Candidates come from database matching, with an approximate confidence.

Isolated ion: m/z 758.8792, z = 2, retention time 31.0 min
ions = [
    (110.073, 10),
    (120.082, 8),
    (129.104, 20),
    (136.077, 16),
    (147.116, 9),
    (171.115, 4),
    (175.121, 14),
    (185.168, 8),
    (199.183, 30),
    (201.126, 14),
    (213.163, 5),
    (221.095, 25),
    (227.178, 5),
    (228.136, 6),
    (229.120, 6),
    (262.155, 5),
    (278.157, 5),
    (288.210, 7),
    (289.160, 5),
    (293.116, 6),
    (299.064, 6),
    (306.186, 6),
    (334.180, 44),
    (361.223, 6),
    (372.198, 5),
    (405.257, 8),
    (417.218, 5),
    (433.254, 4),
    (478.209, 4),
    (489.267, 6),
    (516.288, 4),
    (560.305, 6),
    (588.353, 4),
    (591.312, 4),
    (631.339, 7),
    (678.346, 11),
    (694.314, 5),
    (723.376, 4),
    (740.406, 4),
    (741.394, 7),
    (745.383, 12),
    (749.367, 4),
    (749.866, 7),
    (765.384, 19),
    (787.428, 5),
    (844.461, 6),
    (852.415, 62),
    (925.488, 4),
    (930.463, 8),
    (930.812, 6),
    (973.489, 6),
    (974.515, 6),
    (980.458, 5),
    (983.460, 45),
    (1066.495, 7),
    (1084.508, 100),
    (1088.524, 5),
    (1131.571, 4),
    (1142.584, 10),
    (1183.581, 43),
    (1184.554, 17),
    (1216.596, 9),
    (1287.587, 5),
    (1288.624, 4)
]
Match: YGIVTMSSSTEVSR
Probability: 99%
Also possible: none
Modified residues: none; Formula: C63H105N17O24S; Precursor error: +13.1 ppm; Bonds covered: 11 of 13; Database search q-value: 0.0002; Organism: Homo sapiens; Residues the ladder does not order: Y1-G2, T10-E11
Fragment assignments: 175.12: y1 +R, 262.16: y2 +S, 361.22: y3 +V, 591.31: y5 +TE, 678.35: y6 +S, 765.38: y7 +S, 852.42: y8 +S, 983.46: y9 +M, 1084.51: y10 +T, 1183.58: y11 +V, 221.10: b2 +YG, 334.18: b3 +I, 433.25: b4 +V, 1066.50: y10-H2O, 516.29: b5-H2O, 306.19: a3, 405.26: a4, 749.87: p-H2O++, 171.12: internal-GI, 185.17: internal-IV-CO, 201.13: internal-VT, 213.16: internal-IV, 229.12: internal-EV, 136.08: imm. Y

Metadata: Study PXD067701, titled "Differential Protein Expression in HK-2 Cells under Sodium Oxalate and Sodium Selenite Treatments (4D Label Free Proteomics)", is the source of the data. Taxonomy: Homo sapiens. Recorded for this sample: strain: HK-2; material: cells. The digest was prepared with trypsin. The spectra come from Q Exactive, and fragmentation was by HCD.